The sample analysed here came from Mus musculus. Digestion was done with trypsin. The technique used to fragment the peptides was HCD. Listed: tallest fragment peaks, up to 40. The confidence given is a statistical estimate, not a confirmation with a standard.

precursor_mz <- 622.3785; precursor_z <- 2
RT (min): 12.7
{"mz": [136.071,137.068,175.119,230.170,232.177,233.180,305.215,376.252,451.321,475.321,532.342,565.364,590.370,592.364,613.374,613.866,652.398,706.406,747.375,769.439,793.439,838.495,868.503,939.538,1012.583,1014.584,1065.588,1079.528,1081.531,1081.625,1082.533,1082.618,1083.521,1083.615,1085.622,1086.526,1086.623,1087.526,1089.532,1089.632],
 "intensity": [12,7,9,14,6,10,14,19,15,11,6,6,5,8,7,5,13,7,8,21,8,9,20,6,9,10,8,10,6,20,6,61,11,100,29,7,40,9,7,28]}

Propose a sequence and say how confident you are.
(tmtpro)-AVGSSSK(tmtpro), confident

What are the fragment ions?
451.321 y1+
769.439 y5+
868.503 y6+
376.252 b1+
475.321 b2+
532.342 b3+
706.406 b5+
793.439 b6+
613.374 parent-H2O++
613.866 parent-NH3++
305.215 whole tag